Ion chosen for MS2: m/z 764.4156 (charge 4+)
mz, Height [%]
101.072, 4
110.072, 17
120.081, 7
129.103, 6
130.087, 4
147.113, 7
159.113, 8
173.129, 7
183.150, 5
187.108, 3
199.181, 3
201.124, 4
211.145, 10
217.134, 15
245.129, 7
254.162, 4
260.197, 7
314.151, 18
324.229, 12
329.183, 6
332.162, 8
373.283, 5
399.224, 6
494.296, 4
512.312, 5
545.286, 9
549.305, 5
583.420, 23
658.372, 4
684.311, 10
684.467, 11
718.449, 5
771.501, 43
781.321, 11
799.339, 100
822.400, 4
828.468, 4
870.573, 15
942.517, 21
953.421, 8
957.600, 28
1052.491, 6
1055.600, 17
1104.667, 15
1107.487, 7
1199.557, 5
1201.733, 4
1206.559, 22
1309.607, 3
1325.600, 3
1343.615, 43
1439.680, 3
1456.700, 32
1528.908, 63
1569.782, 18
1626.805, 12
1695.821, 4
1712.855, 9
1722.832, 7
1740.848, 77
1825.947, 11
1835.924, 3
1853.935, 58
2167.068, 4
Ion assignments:
* 147.11 = y_1
* 260.20 = y_2
* 373.28 = y_3
* 583.42 = y_5
* 684.47 = y_6
* 771.50 = y_7
* 870.57 = y_8
* 957.60 = y_9
* 1104.67 = y_10
* 1201.73 = y_11
* 254.16 = b_2
* 684.31 = b_5
* 799.34 = b_6
* 1107.49 = b_9
* 1206.56 = b_10
* 1343.62 = b_11
* 1456.70 = b_12
* 1569.78 = b_13
* 1626.81 = b_14
* 1740.85 = b_15
* 1853.94 = b_16
* 129.10 = y_1-H2O
* 130.09 = y_1-NH3
* 1325.60 = b_11-H2O
* 1439.68 = b_12-NH3
* 1722.83 = b_15-H2O
* 1835.92 = b_16-H2O
* 2167.07 = b_19-H2O
* 1712.86 = a_15
* 1825.95 = a_16
* 159.11 = int. SV-CO
* 183.15 = int. LP-CO
* 187.11 = int. SV
* 211.15 = int. LP
* 217.13 = int. PF-CO
* 245.13 = int. PF
* 314.15 = int. PFS-H2O
* 324.23 = int. PLI
* 332.16 = int. PFS
* 399.22 = int. STPL
* 545.29 = int. PPNVH
* 658.37 = int. PPNVHI
* 110.07 = immonium H
* 120.08 = immonium F
Top candidate: RPWEDDPPNVHIIGNLPFSVSTPLIIK
Est. probability: 99%
Molecular formula: C142H220N36O39
Explained intensity: 79%
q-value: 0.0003
Protein match: Dimethyladenosine transferase 1, mitochondrial (TFB1M, Q8WVM0)
Species: Homo sapiens
Order not fixed by the main ion series: R1-P2, W3-D5, P7-N9, P23-L24

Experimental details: Sample species: Homo sapiens. Conditions of this sample: strain: MCF7; material: whole cell lysate; extract: affinity pull-down on immobilised UNC0965 (biotinylated UNC0638). enzyme=trypsin. Spectra were acquired on Q Exactive. Fragments with a clear isotope pattern were recalculated as singly charged ions.